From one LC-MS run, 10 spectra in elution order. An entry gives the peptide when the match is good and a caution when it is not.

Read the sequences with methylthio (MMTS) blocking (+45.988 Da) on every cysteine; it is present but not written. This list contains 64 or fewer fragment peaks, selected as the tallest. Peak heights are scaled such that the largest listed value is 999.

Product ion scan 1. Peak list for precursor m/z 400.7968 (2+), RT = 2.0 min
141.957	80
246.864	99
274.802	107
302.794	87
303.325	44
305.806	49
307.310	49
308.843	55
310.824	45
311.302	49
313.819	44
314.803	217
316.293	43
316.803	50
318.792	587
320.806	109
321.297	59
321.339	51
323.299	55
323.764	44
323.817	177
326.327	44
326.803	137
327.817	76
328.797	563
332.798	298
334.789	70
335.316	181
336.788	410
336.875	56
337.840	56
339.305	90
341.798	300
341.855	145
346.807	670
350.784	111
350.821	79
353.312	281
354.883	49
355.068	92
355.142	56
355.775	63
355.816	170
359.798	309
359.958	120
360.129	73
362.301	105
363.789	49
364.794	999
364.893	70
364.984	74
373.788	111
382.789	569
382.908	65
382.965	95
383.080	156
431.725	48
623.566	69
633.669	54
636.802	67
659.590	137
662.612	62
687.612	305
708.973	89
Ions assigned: nothing assigned
Suggested sequence: no confident match

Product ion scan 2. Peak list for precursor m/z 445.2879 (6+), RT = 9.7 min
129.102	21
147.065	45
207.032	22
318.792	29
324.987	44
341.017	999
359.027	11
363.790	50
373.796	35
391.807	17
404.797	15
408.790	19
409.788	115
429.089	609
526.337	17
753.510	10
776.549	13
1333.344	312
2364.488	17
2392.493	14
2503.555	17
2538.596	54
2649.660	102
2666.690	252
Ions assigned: nothing assigned
Suggested sequence: unassigned

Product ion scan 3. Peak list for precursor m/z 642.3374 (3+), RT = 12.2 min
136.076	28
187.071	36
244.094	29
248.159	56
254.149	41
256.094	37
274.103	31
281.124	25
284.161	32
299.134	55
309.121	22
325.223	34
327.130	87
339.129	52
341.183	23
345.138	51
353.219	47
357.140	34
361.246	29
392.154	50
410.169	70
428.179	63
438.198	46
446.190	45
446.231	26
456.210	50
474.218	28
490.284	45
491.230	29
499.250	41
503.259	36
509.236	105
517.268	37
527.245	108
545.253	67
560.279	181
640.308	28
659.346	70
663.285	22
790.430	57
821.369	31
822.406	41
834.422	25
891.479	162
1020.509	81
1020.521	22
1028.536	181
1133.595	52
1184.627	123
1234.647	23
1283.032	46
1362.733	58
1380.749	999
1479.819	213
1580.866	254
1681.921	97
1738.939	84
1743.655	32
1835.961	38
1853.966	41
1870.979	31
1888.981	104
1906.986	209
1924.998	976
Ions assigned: nothing assigned
Suggested sequence: unidentified

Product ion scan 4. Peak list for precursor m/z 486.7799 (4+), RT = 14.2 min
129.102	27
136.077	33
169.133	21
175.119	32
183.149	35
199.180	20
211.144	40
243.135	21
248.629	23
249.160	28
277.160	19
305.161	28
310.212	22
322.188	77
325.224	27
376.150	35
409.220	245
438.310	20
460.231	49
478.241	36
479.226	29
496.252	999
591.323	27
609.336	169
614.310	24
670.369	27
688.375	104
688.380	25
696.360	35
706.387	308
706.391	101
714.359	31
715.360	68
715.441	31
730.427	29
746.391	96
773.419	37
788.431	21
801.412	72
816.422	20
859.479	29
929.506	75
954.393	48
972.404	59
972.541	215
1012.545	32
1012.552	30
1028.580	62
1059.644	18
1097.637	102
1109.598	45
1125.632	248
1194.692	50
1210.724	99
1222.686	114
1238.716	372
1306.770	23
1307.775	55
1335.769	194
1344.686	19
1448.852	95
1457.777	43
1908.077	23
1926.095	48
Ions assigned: nothing assigned
Suggested sequence: none found

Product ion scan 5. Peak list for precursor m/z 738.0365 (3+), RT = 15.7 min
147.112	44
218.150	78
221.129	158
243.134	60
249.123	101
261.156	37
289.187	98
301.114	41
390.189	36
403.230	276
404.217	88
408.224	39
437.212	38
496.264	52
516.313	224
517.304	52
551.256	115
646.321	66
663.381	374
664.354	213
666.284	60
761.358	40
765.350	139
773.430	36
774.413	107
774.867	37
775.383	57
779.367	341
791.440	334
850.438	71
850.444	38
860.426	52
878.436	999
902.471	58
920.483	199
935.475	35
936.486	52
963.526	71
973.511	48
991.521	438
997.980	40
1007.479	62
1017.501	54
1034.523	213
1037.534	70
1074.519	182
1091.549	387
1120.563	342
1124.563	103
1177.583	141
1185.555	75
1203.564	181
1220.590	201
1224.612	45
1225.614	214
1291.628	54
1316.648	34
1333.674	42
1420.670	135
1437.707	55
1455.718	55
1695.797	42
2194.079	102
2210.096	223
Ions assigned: nothing assigned
Suggested sequence: no peptide assigned

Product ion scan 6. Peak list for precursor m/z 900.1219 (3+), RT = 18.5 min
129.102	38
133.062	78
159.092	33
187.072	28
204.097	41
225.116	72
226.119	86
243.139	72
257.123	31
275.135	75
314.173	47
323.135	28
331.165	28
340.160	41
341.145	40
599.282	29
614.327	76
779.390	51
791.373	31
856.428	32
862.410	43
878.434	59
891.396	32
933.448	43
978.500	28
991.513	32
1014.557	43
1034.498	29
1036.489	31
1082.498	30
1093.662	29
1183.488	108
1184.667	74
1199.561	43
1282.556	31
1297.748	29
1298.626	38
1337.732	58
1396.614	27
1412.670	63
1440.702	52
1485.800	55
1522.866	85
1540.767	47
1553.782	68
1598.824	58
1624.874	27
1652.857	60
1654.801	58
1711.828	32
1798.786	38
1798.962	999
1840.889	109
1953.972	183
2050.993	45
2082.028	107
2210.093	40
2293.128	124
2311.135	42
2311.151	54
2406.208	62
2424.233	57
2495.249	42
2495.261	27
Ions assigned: nothing assigned
Suggested sequence: no reliable match

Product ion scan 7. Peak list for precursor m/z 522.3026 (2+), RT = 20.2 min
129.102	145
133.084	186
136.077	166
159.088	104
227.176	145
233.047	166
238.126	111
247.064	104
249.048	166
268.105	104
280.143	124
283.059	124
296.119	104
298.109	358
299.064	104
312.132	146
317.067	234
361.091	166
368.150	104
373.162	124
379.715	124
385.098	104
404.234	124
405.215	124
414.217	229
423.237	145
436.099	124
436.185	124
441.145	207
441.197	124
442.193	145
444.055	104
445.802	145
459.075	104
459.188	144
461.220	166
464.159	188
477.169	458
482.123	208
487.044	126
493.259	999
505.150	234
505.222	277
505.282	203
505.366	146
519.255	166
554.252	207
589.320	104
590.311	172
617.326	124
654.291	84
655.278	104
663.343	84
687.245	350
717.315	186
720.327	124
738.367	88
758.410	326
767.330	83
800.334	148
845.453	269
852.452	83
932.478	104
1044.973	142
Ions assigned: nothing assigned
Suggested sequence: not identified

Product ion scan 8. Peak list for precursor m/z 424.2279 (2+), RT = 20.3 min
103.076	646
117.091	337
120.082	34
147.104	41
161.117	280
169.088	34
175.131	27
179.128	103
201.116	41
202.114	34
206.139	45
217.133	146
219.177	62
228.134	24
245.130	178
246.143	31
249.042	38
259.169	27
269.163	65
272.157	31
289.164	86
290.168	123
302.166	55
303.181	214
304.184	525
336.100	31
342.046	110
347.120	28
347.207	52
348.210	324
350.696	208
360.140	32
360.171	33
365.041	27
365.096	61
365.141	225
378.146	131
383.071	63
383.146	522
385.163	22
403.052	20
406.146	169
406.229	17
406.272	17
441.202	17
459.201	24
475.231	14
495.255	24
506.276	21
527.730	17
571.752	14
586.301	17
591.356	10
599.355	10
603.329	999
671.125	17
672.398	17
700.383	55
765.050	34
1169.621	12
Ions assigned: nothing assigned
Suggested sequence: not identified

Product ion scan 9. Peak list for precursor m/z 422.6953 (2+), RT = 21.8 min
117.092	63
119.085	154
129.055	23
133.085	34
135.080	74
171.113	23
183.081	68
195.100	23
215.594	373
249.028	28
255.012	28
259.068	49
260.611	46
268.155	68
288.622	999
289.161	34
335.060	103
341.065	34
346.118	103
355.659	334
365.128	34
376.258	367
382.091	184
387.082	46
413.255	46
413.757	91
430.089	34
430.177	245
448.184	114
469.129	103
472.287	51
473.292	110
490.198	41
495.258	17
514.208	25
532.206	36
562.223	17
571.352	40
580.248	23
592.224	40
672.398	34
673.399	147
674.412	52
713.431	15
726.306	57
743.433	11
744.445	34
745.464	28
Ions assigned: nothing assigned
Suggested sequence: unknown

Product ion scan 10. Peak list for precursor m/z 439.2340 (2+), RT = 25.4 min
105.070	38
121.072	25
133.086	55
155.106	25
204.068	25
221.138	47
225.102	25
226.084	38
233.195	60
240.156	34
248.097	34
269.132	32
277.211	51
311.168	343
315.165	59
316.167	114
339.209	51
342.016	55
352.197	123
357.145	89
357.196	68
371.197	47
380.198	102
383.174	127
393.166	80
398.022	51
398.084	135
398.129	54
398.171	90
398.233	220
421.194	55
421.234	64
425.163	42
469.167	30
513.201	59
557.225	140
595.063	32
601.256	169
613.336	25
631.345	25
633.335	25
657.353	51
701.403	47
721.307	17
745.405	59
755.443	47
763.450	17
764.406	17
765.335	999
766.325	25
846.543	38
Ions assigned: nothing assigned
Suggested sequence: no reliable match

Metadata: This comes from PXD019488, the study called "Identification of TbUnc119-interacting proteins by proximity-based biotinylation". Species sampled: Trypanosoma brucei. The study seeks binding partners of the cargo carrier protein Unc119 in Trypanosoma brucei, to test for a lipidated intraflagellar transport pathway. BioID2 biotin ligase was fused to the N- or C-terminus of TbUnc119 and expressed from a cumate-inducible system in procyclic cells. Biotinylated proteins were affinity-purified and identified by LC-MS/MS with emPAI scoring. Experimental condition: strain: procyclic form; material: cells; genotype: N-terminal BioID2 fusion of TbUnc119 (3HA-BioID2-TbUnc119), cumate-inducible; treatment: proximity biotinylation bait: TbUnc119; extract: streptavidin affinity-purified biotinylated proteins, on-bead trypsin digest. Cleaved with trypsin. The mass spectrometer used for acquisition was TripleTOF 5600.